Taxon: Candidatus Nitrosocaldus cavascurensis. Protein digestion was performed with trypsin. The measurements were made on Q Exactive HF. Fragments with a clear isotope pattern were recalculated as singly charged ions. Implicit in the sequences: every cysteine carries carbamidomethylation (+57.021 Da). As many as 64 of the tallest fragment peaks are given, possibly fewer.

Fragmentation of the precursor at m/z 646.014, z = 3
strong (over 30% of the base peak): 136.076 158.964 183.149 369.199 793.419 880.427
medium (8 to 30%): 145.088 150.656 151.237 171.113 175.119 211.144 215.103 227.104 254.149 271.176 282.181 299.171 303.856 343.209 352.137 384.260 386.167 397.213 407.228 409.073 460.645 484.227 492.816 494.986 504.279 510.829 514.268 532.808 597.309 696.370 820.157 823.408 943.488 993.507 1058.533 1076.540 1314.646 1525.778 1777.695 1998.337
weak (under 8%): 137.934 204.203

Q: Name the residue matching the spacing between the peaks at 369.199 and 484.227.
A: The step is 115.028; asparagine (N) with deamidation has residue mass 115.027 and matches it.

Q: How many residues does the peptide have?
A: The peptide is 19 residues long.

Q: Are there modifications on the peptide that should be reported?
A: Yes, report deamidation on N16.

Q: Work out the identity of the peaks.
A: y1 +R at 175.119, y3 +GH at 369.199, y4 +N(+0.98) at 484.227, y5 +I at 597.309, y7 +PE at 823.408, y8 +G at 880.427, y9 +I at 993.507, y12 +ASY at 1314.646, b2 +LG at 171.113, b4 +AG at 299.171, a4 at 271.176, internal-PIA at 282.181, Imm-Y at 136.076

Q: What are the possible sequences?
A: LGAGIPIASYIGPEIN(+0.98)GHR (99%)

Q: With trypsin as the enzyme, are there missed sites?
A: Zero.

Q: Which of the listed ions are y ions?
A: y1, y3, y4, y5, y7, y8, y9 and y12.

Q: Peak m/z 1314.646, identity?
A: m/z 1314.646 = y12; the last 12 residues (ASYIGPEINGHR), charge 1+.

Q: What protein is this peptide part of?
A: YNCE-like beta-propeller domain-containing protein (NCAV_0415, A0A2K5APS5), residues 511 to 529.